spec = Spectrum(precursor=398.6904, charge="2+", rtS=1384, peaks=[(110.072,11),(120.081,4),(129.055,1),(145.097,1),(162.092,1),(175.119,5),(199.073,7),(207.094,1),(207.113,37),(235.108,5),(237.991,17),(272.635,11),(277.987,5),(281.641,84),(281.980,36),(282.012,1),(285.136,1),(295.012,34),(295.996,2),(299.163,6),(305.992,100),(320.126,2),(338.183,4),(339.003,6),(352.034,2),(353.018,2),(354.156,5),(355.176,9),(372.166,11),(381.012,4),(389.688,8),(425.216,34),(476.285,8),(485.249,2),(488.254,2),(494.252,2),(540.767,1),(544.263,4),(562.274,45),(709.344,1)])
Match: SFHSYR (confidence 98%)
Modified residues: none
Molecular formula: C36H49N11O10
Matched intensity: 54%
Bond coverage: 5 of 5
Protein match: BTB/POZ domain-containing protein KCTD3 (KCTD3, Q9Y597)
Protein positions: 664-669
Residues the ladder does not order: none
Peak annotations:
110.072: Imm-H
120.081: Imm-F
175.119: y1
207.113: a2
235.108: b2
272.635: y4-H2O++
281.641: y4++
285.136: int. FH
338.183: y2
354.156: b3-H2O
355.176: y5++
372.166: b3
389.688: p-H2O++
425.216: y3
544.263: y4-H2O
562.274: y4
709.344: y5

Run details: Sample origin: Homo sapiens. How were the ions fragmented? By HCD.